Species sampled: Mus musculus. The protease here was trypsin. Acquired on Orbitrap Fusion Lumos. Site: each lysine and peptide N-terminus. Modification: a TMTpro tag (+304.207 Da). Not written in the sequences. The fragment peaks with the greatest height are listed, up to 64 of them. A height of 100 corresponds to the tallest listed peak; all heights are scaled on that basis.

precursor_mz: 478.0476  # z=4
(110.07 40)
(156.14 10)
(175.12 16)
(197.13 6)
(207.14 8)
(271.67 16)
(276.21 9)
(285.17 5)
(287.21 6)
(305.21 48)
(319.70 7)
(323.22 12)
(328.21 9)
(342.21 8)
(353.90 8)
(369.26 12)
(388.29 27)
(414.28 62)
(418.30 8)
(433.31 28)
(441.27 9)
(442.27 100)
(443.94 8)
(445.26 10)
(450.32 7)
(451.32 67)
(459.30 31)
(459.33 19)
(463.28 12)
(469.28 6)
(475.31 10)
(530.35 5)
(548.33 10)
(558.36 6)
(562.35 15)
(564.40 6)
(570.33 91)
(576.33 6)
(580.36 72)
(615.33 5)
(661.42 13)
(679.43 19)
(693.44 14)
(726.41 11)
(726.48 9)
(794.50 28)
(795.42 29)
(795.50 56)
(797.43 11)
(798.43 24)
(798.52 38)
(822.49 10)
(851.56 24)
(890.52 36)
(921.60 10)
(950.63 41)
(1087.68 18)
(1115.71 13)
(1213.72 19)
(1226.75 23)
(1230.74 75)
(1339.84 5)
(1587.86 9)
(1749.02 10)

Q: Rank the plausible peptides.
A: HQLKDVEK (0.99)

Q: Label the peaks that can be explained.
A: b1+ (442.27) | b2+ (570.33) | b5+ (1230.74) | y2+ (580.36) | y1+ (451.32) | a1+ (414.28) | whole tag (305.21) | Imm-H (110.07) | y1-H2O+ (433.31) | y5+ (1226.75) | y3+ (679.43) | b5-NH3+ (1213.72) | y2-H2O+ (562.35) | b4+ (1115.71) | y3-H2O+ (661.42) | internal KD (548.33) | b3++ (342.21) | b6+++ (443.94) | b4++ (558.36) | y6+ (1339.84)

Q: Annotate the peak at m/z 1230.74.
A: The signal at m/z 1230.74 corresponds to b5+, namely the first 5 residues (HQLKD), charge 1+.

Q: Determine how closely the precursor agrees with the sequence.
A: Calc. m/z 478.0476, error -0.1 ppm.

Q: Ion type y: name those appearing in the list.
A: y1, y2, y3, y5 and y6.

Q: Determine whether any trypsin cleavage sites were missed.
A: 1 skipped, after K4.